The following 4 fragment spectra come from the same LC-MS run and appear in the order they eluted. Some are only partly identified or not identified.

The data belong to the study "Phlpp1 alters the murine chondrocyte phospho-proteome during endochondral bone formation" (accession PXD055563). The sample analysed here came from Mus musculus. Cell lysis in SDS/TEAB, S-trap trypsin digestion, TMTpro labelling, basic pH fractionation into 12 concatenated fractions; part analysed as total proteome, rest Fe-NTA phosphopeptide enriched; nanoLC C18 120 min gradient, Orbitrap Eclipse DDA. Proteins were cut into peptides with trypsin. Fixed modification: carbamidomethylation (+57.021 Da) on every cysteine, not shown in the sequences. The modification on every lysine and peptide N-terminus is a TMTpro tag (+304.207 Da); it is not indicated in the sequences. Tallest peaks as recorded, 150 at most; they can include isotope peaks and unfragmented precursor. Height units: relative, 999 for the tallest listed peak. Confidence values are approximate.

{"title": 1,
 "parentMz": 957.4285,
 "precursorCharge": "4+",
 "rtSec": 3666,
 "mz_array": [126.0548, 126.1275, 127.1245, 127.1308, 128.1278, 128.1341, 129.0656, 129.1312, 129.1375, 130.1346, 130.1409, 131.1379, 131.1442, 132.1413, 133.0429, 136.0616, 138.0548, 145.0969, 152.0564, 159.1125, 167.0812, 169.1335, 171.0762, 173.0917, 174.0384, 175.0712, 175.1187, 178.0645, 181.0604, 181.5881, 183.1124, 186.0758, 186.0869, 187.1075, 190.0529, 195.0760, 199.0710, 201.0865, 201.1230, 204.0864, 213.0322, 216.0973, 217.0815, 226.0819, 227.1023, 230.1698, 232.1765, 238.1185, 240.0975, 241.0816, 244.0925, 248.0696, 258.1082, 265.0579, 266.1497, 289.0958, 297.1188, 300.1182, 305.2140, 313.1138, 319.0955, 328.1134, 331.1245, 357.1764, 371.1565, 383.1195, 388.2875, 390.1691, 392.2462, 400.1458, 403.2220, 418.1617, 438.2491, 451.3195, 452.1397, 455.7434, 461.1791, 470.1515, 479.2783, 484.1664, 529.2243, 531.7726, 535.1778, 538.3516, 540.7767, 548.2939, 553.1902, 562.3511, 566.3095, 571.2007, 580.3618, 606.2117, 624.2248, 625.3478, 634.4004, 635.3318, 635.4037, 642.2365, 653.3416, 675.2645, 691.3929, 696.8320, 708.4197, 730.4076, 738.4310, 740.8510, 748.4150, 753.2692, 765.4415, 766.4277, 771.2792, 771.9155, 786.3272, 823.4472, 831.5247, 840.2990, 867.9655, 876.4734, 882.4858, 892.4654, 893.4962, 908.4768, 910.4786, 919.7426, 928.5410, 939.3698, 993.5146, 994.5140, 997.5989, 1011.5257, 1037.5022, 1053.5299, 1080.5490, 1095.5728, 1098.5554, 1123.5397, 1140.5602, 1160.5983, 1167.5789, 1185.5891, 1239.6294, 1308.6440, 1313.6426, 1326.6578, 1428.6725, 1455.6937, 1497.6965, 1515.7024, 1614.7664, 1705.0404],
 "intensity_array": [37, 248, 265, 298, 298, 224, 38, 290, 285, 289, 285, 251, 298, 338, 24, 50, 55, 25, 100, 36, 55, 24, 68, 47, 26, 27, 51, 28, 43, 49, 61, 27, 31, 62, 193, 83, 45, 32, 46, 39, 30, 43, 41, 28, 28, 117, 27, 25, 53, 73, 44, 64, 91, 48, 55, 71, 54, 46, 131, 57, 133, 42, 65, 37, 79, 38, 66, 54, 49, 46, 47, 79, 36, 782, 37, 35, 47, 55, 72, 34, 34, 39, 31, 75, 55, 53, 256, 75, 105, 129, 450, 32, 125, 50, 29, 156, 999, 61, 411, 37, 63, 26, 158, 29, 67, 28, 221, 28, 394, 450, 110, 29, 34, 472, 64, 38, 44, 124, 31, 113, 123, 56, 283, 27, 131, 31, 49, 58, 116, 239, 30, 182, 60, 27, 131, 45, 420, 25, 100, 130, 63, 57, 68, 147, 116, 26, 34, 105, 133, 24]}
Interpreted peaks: 451.3195 [y1]; 580.3618 [y2]; 708.4197 [y3]; 765.4415 [y4]; 893.4962 [y5]; 1053.5299 [y6]; 1140.5602 [y7]; 1239.6294 [y8]; 1326.6578 [y9]; 1455.6937 [y10]; 392.2462 [b1]; 479.2783 [b2]; 566.3095 [b3]; 653.3416 [b4]; 766.4277 [b5]; 823.4472 [b6]; 910.4786 [b7]; 1011.5257 [b8]; 1098.5554 [b9]; 1185.5891 [b10]; 1313.6426 [b11]; 1428.6725 [b12]; 1515.7024 [b13]; 1614.7664 [b14]; 562.3511 [y2-H2O]; 691.3929 [y3-NH3]; 876.4734 [y5-NH3]; 438.2491 [y5-H2O++]; 1123.5397 [y7-NH3]; 1308.6440 [y9-H2O]; 548.2939 [b3-H2O]; 635.3318 [b4-H2O]; 748.4150 [b5-H2O]; 892.4654 [b7-H2O]; 993.5146 [b8-H2O]; 1080.5490 [b9-H2O]; 1167.5789 [b10-H2O]; 1497.6965 [b13-H2O]; 625.3478 [a4]; 738.4310 [a5]; 882.4858 [a7]; 145.0969 [internal TA-CO]; 159.1125 [internal SV-CO]; 173.0917 [internal TA]; 175.0712 [internal SS]; 183.1124 [internal SL-H2O]; 186.0869 [internal QG]; 187.1075 [internal SV]; 199.0710 [internal ES-H2O]; 201.0865 [internal AE]; 201.1230 [internal SL]; 216.0973 [internal SQ]; 217.0815 [internal ES]; 240.0975 [internal QE-H2O]; 244.0925 [internal QD]; 248.0696 [internal SC]; 258.1082 [internal QE]; 289.0958 [internal CQ]; 313.1138 [internal SQD-H2O]; 331.1245 [internal SQD]; 133.0429 [imm C(cam)]; 305.2140 [intact tag]; 126.1275 [reporter ion]; 127.1245 [reporter ion]; 127.1308 [reporter ion]; 128.1278 [reporter ion]; 128.1341 [reporter ion]; 129.1312 [reporter ion]; 129.1375 [reporter ion]; 130.1346 [reporter ion]; 130.1409 [reporter ion]; 131.1379 [reporter ion]; 131.1442 [reporter ion]; 132.1413 [reporter ion]; 994.5140 [b8-H2O 13C]
Possible identities: {"SSSSLGSTSSQDSVSSDS[+79.9663]ETAESVSCQGQEK": "30%", "SSSSLGSTSSQDSVSS[+79.9663]DSETAESVSCQGQEK": "25%", "SSSSLGSTSSQDSVS[+79.9663]SDSETAESVSCQGQEK": "20%", "SSSSLGSTSSQDSVSSDSET[+79.9663]AESVSCQGQEK": "15%"}
Source protein: Lysine-specific demethylase 4A (Kdm4a, Q8BW72)
Location: 508-538

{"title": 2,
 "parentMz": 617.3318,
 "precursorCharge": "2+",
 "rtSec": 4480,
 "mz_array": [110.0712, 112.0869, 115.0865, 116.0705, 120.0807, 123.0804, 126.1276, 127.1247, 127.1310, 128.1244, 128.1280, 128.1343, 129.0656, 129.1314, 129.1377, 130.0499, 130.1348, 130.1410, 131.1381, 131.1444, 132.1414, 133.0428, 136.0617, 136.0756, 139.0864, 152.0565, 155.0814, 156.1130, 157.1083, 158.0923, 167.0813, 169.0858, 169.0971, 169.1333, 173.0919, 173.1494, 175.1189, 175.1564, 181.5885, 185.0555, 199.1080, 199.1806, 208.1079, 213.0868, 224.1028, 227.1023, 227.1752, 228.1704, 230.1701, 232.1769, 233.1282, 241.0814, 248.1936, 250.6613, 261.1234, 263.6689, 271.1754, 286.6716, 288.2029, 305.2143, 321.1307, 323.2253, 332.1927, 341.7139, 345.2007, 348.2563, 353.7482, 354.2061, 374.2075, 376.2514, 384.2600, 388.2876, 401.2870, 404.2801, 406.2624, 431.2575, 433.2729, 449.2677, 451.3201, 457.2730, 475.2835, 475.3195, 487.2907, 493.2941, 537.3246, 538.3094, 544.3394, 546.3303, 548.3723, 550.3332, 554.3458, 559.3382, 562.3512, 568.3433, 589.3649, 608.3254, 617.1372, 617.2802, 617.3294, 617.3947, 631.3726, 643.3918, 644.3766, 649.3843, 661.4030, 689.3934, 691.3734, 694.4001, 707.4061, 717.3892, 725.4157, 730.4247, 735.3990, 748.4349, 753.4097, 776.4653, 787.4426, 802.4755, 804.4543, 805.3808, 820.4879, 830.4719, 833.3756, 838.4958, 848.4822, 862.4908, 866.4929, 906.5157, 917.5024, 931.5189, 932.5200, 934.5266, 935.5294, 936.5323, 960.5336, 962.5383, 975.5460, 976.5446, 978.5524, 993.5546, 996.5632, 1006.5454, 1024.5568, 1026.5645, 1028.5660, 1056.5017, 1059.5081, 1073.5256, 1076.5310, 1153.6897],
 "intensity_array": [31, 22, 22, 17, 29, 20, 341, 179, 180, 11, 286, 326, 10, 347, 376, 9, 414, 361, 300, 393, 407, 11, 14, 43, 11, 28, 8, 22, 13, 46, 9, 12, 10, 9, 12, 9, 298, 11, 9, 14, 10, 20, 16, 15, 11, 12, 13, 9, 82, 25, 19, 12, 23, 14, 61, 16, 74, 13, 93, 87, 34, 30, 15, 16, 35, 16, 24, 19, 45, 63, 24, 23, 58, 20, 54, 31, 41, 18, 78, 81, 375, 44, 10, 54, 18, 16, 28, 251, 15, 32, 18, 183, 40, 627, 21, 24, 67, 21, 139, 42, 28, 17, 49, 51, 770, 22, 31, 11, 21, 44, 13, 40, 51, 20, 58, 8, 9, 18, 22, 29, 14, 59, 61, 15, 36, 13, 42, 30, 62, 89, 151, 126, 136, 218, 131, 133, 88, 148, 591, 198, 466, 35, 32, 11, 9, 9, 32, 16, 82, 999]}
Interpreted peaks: 175.1189 [y1]; 288.2029 [y2]; 401.2870 [y3]; 661.4030 [y5]; 406.2624 [b1]; 833.3756 [b4]; 157.1083 [y1-H2O]; 158.0923 [y1-NH3]; 271.1754 [y2-NH3]; 384.2600 [y3-NH3]; 644.3766 [y5-NH3]; 730.4247 [y6-H3PO4]; 475.2835 [b2-H3PO4]; 735.3990 [b4-H3PO4]; 848.4822 [b5-H3PO4]; 805.3808 [a4]; 568.3433 [precursor-H3PO4++]; 608.3254 [precursor-H2O++]; 617.3294 [precursor++]; 374.2075 [internal PYI]; 487.2907 [internal PYIL]; 112.0869 [imm R-NH3]; 136.0756 [imm Y]; 305.2143 [intact tag]; 126.1276 [reporter ion]; 127.1247 [reporter ion]; 127.1310 [reporter ion]; 128.1244 [reporter ion]; 128.1280 [reporter ion]; 128.1343 [reporter ion]; 129.1314 [reporter ion]; 129.1377 [reporter ion]; 130.1348 [reporter ion]; 130.1410 [reporter ion]; 131.1381 [reporter ion]; 131.1444 [reporter ion]; 132.1414 [reporter ion]
Possible identities: {"TS[+79.9663]PYILR": "99%"}
Chemical formula: C47[13C]7H90N11[15N]2O17P
Theoretical neutral mass: 1232.6491 Da
Source protein: LEK1 (Cenpf, Q155P7)
Location: 2880-2886

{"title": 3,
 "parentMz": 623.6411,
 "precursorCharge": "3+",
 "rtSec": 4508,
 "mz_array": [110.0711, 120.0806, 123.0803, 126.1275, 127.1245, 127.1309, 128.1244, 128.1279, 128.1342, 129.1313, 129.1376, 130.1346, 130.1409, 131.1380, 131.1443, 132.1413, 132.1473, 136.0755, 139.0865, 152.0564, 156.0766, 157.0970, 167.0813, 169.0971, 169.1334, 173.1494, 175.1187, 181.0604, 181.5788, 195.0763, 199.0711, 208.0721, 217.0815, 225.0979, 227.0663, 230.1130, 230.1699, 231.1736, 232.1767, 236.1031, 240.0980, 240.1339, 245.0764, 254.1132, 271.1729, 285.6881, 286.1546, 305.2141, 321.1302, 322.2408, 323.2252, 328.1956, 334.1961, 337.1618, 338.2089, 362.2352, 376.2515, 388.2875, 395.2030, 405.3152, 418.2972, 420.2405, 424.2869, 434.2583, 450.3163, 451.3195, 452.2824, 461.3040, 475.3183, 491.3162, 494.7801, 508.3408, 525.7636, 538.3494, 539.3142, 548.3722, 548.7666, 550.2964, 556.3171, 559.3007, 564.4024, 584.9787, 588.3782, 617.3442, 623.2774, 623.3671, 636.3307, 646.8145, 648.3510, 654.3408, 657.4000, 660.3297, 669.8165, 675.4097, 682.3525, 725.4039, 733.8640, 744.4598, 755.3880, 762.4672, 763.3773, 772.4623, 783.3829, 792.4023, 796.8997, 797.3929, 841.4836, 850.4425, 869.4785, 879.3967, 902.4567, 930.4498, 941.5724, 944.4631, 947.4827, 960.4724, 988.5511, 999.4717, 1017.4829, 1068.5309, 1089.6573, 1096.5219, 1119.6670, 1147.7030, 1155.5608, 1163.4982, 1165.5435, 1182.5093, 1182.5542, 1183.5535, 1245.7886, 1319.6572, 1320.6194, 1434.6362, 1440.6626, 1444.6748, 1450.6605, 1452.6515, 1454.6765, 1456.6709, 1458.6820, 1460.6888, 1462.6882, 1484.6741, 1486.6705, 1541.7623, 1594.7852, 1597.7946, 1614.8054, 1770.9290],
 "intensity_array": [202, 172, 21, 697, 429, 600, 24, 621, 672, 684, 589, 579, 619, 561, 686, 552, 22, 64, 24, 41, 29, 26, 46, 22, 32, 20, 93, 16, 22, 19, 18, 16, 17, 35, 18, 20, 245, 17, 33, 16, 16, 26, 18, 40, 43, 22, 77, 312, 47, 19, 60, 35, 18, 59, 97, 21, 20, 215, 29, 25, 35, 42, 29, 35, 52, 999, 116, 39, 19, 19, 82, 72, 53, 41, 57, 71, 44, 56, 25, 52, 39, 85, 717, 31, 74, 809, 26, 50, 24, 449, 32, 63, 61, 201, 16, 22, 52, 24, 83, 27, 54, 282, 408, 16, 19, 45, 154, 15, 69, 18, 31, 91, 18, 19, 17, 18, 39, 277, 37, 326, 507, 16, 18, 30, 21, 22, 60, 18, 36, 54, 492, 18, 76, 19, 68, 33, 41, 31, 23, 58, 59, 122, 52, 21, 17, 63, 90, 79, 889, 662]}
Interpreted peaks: 451.3195 [y1]; 588.3782 [y2]; 675.4097 [y3]; 338.2089 [y3++]; 772.4623 [y4]; 452.2824 [b1]; 539.3142 [b2]; 654.3408 [b3]; 783.3829 [b4]; 930.4498 [b5]; 657.4000 [y3-H2O]; 841.4836 [y5-H3PO4]; 988.5511 [y6-H3PO4]; 494.7801 [y6-H3PO4++]; 559.3007 [y7-H3PO4++]; 1319.6572 [y9-H3PO4]; 660.3297 [y9-H3PO4++]; 636.3307 [b3-H2O]; 999.4717 [b6-H3PO4]; 1096.5219 [b7-H3PO4]; 1183.5535 [b8-H3PO4]; 1320.6194 [b9-H3PO4]; 424.2869 [a1]; 755.3880 [a4]; 902.4567 [a5]; 217.0815 [internal DE-CO]; 225.0979 [internal SH]; 227.0663 [internal DE-H2O]; 245.0764 [internal DE]; 110.0711 [imm H]; 120.0806 [imm F]; 305.2141 [intact tag]; 126.1275 [reporter ion]; 127.1245 [reporter ion]; 127.1309 [reporter ion]; 128.1244 [reporter ion]; 128.1279 [reporter ion]; 128.1342 [reporter ion]; 129.1313 [reporter ion]; 129.1376 [reporter ion]; 130.1346 [reporter ion]; 130.1409 [reporter ion]; 131.1380 [reporter ion]; 131.1443 [reporter ion]; 132.1413 [reporter ion]; 132.1473 [reporter ion]
Possible identities: {"FSDEFS[+79.9663]PSHK": "99%"}
Chemical formula: C69[13C]14H124N15[15N]4O27P
Theoretical neutral mass: 1867.9003 Da
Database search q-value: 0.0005
Source protein: ATP-dependent RNA helicase DDX50 (Ddx50, Q99MJ9)
Location: 80-89

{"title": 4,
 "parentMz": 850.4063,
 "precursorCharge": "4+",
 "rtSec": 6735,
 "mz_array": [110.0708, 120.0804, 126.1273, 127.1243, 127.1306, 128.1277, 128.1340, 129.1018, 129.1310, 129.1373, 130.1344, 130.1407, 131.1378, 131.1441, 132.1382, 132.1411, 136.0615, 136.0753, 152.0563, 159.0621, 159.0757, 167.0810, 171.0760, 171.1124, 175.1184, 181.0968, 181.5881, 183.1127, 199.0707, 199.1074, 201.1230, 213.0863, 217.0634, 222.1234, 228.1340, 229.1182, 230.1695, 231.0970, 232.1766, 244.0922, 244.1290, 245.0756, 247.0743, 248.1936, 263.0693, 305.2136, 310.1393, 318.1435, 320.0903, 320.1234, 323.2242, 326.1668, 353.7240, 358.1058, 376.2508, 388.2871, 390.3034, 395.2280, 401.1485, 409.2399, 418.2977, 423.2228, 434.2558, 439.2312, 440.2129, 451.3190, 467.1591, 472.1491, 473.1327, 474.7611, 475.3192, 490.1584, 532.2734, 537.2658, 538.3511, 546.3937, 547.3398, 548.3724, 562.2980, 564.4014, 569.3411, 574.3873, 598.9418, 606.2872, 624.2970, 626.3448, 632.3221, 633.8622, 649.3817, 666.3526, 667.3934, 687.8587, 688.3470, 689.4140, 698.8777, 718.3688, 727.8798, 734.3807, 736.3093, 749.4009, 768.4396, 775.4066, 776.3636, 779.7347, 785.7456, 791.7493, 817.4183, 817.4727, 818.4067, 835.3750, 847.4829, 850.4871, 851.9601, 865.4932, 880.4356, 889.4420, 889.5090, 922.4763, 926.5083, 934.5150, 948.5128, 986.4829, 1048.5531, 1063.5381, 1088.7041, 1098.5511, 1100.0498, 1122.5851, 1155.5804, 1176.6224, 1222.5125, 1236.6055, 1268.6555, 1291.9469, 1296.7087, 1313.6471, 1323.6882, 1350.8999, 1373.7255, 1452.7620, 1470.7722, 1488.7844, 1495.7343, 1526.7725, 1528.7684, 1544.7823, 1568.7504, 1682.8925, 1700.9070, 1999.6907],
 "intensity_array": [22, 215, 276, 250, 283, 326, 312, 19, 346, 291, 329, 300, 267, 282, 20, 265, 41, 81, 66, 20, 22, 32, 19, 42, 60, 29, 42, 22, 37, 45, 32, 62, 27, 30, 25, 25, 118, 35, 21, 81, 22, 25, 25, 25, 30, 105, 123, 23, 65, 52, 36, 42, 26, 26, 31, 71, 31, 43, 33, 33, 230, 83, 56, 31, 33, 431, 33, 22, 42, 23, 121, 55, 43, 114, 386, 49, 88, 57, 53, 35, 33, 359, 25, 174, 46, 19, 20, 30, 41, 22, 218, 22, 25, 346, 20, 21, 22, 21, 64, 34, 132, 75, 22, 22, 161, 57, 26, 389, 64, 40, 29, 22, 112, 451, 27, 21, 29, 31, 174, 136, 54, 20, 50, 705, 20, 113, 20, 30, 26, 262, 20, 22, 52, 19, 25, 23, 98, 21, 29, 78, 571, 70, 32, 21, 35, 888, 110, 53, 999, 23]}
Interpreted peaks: 451.3190 [y1]; 538.3511 [y2]; 667.3934 [y3]; 768.4396 [y4]; 865.4932 [y5]; 1568.7504 [y11]; 418.2977 [b1]; 475.3192 [b2]; 574.3873 [b3]; 689.4140 [b4]; 817.4727 [b5]; 948.5128 [b6]; 1063.5381 [b7]; 1176.6224 [b8]; 1323.6882 [b9]; 1495.7343 [b11]; 649.3817 [y3-H2O]; 847.4829 [y5-H2O]; 934.5150 [y6-H3PO4]; 1048.5531 [y7-H3PO4]; 1373.7255 [y10-H3PO4]; 1470.7722 [y11-H3PO4]; 776.3636 [y11-NH3++]; 390.3034 [a1]; 546.3937 [a3]; 171.1124 [internal TP-CO]; 181.0968 [internal TP-H2O]; 199.1074 [internal TP]; 201.1230 [internal DL-CO]; 213.0863 [internal PD]; 228.1340 [internal LN]; 229.1182 [internal DL]; 231.0970 [internal TE]; 244.0922 [internal DQ]; 247.0743 [internal MD]; 263.0693 [internal DM[+15.9949]]; 310.1393 [internal PPD]; 320.0903 [internal GDM[+15.9949]]; 320.1234 [internal FGD]; 423.2228 [internal PPDL]; 440.2129 [internal PDLN]; 467.1591 [internal FGDM[+15.9949]]; 490.1584 [internal DQMD]; 537.2658 [internal PPDLN]; 120.0804 [imm F]; 305.2136 [intact tag]; 126.1273 [reporter ion]; 127.1243 [reporter ion]; 127.1306 [reporter ion]; 128.1277 [reporter ion]; 128.1340 [reporter ion]; 129.1310 [reporter ion]; 129.1373 [reporter ion]; 130.1344 [reporter ion]; 130.1407 [reporter ion]; 131.1378 [reporter ion]; 131.1441 [reporter ion]; 132.1382 [reporter ion]; 132.1411 [reporter ion]
Possible identities: {"LGVDQMDLFGDM[+15.9949]STPPDLNS[+79.9663]PTESK": "99%"}
Chemical formula: C130[13C]14H231N30[15N]4O53PS2
Theoretical neutral mass: 3397.5956 Da
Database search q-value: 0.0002
Source protein: Disabled homolog 2 (Dab2, P98078)
Location: 208-232